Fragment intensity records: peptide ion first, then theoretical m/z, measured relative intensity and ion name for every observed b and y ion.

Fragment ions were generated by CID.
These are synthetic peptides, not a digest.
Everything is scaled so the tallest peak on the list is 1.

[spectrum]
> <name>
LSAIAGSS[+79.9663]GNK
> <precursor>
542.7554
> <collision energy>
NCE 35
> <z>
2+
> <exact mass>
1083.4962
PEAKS
1) ion 201.12: 0.070 = b2
2) ion 261.16: 0.060 = y2
3) ion 272.16: 0.200 = b3
4) ion 286.61: 0.010 = y5^2+
5) ion 315.12: 0.110 = y6^2+
6) ion 318.18: 0.060 = y3
7) ion 385.24: 0.310 = b4
8) ion 407.18: 0.020 = y8^2+
9) ion 442.70: 0.150 = y9^2+
10) ion 456.28: 0.430 = b5
11) ion 485.18: 0.750 = y4
12) ion 486.21: 0.100 = y10^2+
13) ion 513.30: 0.130 = b6
14) ion 572.21: 0.070 = y5
15) ion 600.34: 0.040 = b7
16) ion 629.23: 0.930 = y6
17) ion 700.27: 1.000 = y7
18) ion 767.33: 0.020 = b8
19) ion 813.35: 0.180 = y8
20) ion 824.35: 0.030 = b9
21) ion 884.39: 0.250 = y9
22) ion 938.40: 0.060 = b10
23) ion 971.42: 0.070 = y10

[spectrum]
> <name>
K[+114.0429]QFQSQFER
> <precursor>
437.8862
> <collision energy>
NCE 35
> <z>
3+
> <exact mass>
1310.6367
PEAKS
1) ion 175.12: 0.080 = y1
2) ion 186.11: 0.010 = b2^2+
3) ion 226.12: 0.080 = y3^2+
4) ion 259.64: 0.030 = b3^2+
5) ion 290.15: 0.110 = y4^2+
6) ion 304.16: 0.180 = y2
7) ion 323.67: 0.420 = b4^2+
8) ion 333.66: 0.290 = y5^2+
9) ion 367.19: 0.320 = b5^2+
10) ion 371.20: 0.240 = b2
11) ion 397.69: 0.070 = y6^2+
12) ion 431.21: 0.030 = b6^2+
13) ion 451.23: 1.000 = y3
14) ion 471.23: 0.320 = y7^2+
15) ion 504.75: 0.100 = b7^2+
16) ion 518.27: 0.120 = b3
17) ion 535.26: 0.090 = y8^2+
18) ion 569.27: 0.100 = b8^2+
19) ion 579.29: 0.340 = y4
20) ion 646.33: 0.240 = b4
21) ion 666.32: 0.400 = y5
22) ion 733.36: 0.050 = b5
23) ion 861.42: 0.020 = b6

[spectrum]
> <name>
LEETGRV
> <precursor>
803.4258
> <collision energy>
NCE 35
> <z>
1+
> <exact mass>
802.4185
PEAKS
1) ion 243.13: 0.030 = b2
2) ion 274.19: 0.010 = y2
3) ion 331.21: 0.040 = y3
4) ion 372.18: 0.040 = b3
5) ion 432.26: 0.680 = y4
6) ion 473.22: 0.030 = b4
7) ion 530.25: 0.030 = b5
8) ion 561.30: 1.000 = y5
9) ion 686.35: 0.410 = b6
10) ion 690.34: 0.030 = y6

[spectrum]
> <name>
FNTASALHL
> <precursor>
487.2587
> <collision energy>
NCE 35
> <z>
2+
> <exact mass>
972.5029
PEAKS
1) ion 227.14: 0.020 = y4^2+
2) ion 262.12: 0.820 = b2
3) ion 269.16: 0.140 = y2
4) ion 270.66: 0.020 = y5^2+
5) ion 356.70: 0.020 = y7^2+
6) ion 363.17: 0.240 = b3
7) ion 382.24: 0.090 = y3
8) ion 413.72: 0.080 = y8^2+
9) ion 421.71: 0.220 = b8^2+
10) ion 434.20: 0.110 = b4
11) ion 453.28: 0.150 = y4
12) ion 521.24: 0.040 = b5
13) ion 540.31: 0.560 = y5
14) ion 592.27: 0.020 = b6
15) ion 611.35: 0.510 = y6
16) ion 705.36: 0.030 = b7
17) ion 712.40: 1.000 = y7
18) ion 826.44: 0.050 = y8
19) ion 842.42: 0.030 = b8

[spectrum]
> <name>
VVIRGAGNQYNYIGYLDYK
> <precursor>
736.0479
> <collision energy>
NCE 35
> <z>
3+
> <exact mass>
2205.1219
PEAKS
1) ion 234.67: 0.010 = b4^2+
2) ion 310.18: 0.100 = y2
3) ion 327.21: 0.010 = b7^2+
4) ion 384.23: 0.010 = b8^2+
5) ion 425.20: 0.110 = y3
6) ion 436.23: 0.030 = y7^2+
7) ion 448.26: 0.060 = b9^2+
8) ion 468.33: 0.040 = b4
9) ion 517.76: 0.020 = y8^2+
10) ion 529.79: 0.160 = b10^2+
11) ion 538.29: 0.120 = y4
12) ion 574.78: 0.060 = y9^2+
13) ion 586.81: 0.200 = b11^2+
14) ion 596.39: 0.070 = b6
15) ion 653.41: 0.030 = b7
16) ion 656.32: 0.060 = y10^2+
17) ion 668.34: 1.000 = b12^2+
18) ion 701.35: 0.170 = y5
19) ion 720.35: 0.050 = y11^2+
20) ion 724.89: 0.630 = b13^2+
21) ion 753.40: 0.030 = b14^2+
22) ion 758.37: 0.950 = y6
23) ion 767.45: 0.030 = b8
24) ion 777.37: 0.020 = y12^2+
25) ion 805.88: 0.040 = y13^2+
26) ion 834.93: 0.170 = b15^2+
27) ion 869.91: 0.020 = y15^2+
28) ion 871.46: 0.470 = y7
29) ion 891.47: 0.100 = b16^2+
30) ion 895.51: 0.080 = b9
31) ion 947.96: 0.030 = y16^2+
32) ion 948.98: 0.120 = b17^2+
33) ion 1004.50: 0.120 = y17^2+
34) ion 1030.52: 0.090 = b18^2+
35) ion 1034.52: 0.200 = y8
36) ion 1058.57: 0.060 = b10
37) ion 1148.56: 0.190 = y9
38) ion 1172.62: 0.030 = b11
39) ion 1311.63: 0.040 = y10
40) ion 1335.68: 0.030 = b12

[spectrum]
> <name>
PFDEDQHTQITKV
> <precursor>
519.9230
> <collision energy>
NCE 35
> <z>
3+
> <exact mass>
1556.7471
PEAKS
1) ion 245.13: 0.230 = b2
2) ion 246.18: 0.100 = y2
3) ion 345.21: 0.020 = y6^2+
4) ion 347.23: 0.080 = y3
5) ion 360.16: 0.170 = b3
6) ion 413.74: 0.110 = y7^2+
7) ion 435.17: 0.150 = b7^2+
8) ion 460.31: 0.340 = y4
9) ion 477.77: 0.660 = y8^2+
10) ion 485.70: 0.090 = b8^2+
11) ion 489.20: 0.130 = b4
12) ion 535.29: 0.090 = y9^2+
13) ion 549.73: 0.090 = b9^2+
14) ion 588.37: 0.100 = y5
15) ion 599.81: 0.150 = y10^2+
16) ion 604.22: 0.860 = b5
17) ion 606.27: 0.220 = b10^2+
18) ion 656.79: 1.000 = b11^2+
19) ion 689.42: 0.180 = y6
20) ion 720.84: 0.200 = b12^2+
21) ion 730.85: 0.830 = y12^2+
22) ion 732.28: 0.220 = b6
23) ion 826.48: 0.030 = y7
24) ion 869.34: 0.030 = b7
25) ion 1069.56: 0.020 = y9
26) ion 1098.45: 0.020 = b9
27) ion 1211.53: 0.020 = b10

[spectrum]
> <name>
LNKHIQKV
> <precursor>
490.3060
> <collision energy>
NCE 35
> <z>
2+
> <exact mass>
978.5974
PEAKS
1) ion 228.13: 0.080 = b2
2) ion 244.17: 0.020 = y4^2+
3) ion 246.18: 0.160 = y2
4) ion 247.15: 0.030 = b4^2+
5) ion 356.23: 0.140 = b3
6) ion 367.72: 0.060 = b6^2+
7) ion 374.24: 0.070 = y3
8) ion 376.74: 0.120 = y6^2+
9) ion 431.77: 1.000 = b7^2+
10) ion 433.76: 0.300 = y7^2+
11) ion 606.37: 0.180 = b5
12) ion 624.38: 0.330 = y5
13) ion 734.43: 0.220 = b6
14) ion 752.48: 0.120 = y6
15) ion 866.52: 0.020 = y7

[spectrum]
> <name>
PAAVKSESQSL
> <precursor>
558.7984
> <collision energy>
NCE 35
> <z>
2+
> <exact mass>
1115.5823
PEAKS
1) ion 169.10: 0.094 = b2
2) ion 219.13: 0.406 = y2
3) ion 240.13: 0.250 = b3
4) ion 339.20: 0.531 = b4
5) ion 434.22: 0.281 = y4
6) ion 439.23: 0.062 = y8^2+
7) ion 449.74: 0.250 = b9^2+
8) ion 467.30: 0.312 = b5
9) ion 474.75: 0.188 = y9^2+
10) ion 493.25: 1.000 = b10^2+
11) ion 510.27: 0.125 = y10^2+
12) ion 650.30: 0.219 = y6
13) ion 683.37: 0.406 = b7
14) ion 770.40: 0.188 = b8
15) ion 778.39: 0.500 = y7
16) ion 877.46: 0.312 = y8
17) ion 898.46: 0.844 = b9
18) ion 948.50: 0.312 = y9
19) ion 985.49: 0.188 = b10

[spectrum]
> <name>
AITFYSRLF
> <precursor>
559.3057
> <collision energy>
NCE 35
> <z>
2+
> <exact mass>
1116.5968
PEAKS
1) ion 166.09: 0.128 = y1
2) ion 185.13: 0.149 = b2
3) ion 261.66: 0.021 = y4^2+
4) ion 279.17: 0.213 = y2
5) ion 286.18: 0.149 = b3
6) ion 343.19: 0.043 = y5^2+
7) ion 416.72: 0.085 = y6^2+
8) ion 420.22: 0.277 = b7^2+
9) ion 433.24: 0.213 = b4
10) ion 435.27: 0.319 = y3
11) ion 467.25: 0.894 = y7^2+
12) ion 476.77: 0.596 = b8^2+
13) ion 522.30: 0.575 = y4
14) ion 523.79: 0.489 = y8^2+
15) ion 596.31: 0.596 = b5
16) ion 683.34: 0.128 = b6
17) ion 685.37: 0.660 = y5
18) ion 832.44: 0.340 = y6
19) ion 839.44: 0.511 = b7
20) ion 933.48: 0.787 = y7
21) ion 952.53: 1.000 = b8